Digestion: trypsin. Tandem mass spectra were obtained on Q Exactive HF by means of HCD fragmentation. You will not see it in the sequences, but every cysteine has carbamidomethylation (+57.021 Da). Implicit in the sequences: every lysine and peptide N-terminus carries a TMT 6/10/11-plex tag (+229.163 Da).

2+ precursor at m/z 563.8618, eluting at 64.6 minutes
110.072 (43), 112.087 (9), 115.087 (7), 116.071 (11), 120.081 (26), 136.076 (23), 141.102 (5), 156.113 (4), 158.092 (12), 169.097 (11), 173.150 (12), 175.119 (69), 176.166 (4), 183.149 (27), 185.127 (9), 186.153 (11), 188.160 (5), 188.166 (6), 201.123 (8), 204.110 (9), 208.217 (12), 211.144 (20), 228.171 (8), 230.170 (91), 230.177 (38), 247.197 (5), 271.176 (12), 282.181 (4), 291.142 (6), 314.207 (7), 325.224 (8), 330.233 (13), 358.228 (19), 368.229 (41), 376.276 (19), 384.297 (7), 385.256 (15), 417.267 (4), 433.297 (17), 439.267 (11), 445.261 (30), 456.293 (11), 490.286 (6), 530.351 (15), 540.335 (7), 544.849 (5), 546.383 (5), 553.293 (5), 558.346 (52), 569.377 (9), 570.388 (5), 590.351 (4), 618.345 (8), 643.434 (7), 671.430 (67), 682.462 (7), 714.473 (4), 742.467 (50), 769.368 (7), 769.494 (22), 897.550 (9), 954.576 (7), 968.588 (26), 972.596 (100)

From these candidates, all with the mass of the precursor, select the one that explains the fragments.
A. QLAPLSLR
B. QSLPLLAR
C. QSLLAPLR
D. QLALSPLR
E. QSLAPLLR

C, i.e. QSLLAPLR.

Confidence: 0.99
Peak assignments:
175.119	y1
385.256	y3
456.293	y4
569.377	y5
682.462	y6
769.494	y7
358.228	b1
445.261	b2
558.346	b3
671.430	b4
742.467	b5
158.092	y1-NH3
271.176	y2-NH3
368.229	y3-NH3
439.267	y4-NH3
540.335	b3-H2O
330.233	a1
417.267	a2
530.351	a3
643.434	a4
714.473	a5
141.102	int. AP-CO
169.097	int. AP
183.149	int. PL-CO
185.127	int. LA
201.123	int. SL
211.144	int. PL
282.181	int. LAP
314.207	int. SLL
112.087	immonium R-NH3
230.170	intact tag